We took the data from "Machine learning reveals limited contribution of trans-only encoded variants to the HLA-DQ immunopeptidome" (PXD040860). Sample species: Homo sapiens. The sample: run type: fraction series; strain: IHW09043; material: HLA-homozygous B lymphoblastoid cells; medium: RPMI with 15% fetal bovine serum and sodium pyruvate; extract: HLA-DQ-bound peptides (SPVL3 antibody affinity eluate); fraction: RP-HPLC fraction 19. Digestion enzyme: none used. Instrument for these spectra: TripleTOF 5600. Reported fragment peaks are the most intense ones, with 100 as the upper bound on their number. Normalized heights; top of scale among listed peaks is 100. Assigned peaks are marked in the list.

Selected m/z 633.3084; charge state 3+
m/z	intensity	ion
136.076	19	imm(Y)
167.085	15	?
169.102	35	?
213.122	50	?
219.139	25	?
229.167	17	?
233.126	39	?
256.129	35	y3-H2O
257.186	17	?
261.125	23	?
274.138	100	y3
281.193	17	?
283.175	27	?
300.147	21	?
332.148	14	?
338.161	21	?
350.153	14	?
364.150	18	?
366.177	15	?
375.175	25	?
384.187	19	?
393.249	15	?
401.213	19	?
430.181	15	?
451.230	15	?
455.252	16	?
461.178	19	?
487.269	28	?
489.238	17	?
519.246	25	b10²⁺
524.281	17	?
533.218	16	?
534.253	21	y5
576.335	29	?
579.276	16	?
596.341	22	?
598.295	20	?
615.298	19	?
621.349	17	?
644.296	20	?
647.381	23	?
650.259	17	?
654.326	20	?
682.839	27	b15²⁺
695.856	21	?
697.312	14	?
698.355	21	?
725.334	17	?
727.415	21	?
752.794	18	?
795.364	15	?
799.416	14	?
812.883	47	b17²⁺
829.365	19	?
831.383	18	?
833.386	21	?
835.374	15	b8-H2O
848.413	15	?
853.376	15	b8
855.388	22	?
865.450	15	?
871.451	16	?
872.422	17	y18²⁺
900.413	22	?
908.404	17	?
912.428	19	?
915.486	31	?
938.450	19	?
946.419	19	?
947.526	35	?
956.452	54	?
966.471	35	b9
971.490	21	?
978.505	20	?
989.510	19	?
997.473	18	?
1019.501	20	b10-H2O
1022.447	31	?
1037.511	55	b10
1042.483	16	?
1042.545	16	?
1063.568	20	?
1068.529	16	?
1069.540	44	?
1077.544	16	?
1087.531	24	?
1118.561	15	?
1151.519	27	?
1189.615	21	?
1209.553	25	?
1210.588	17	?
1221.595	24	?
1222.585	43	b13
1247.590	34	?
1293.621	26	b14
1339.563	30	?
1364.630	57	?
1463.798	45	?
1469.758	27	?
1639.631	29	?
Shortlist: {"GPPAYHETLAGGAAAPYPAS": "good"}
Molecular formula: C86H124N22O27
Cleavages seen: 8 of 19
Source protein: Protein shisa-5 (SHISA5, Q8N114)
Residues: 205-224
Neutral mass: 1896.903 Da
Order not shown by the fragments: G1-P2, P3-T8, G11-A13, P16-Y17, P18-S20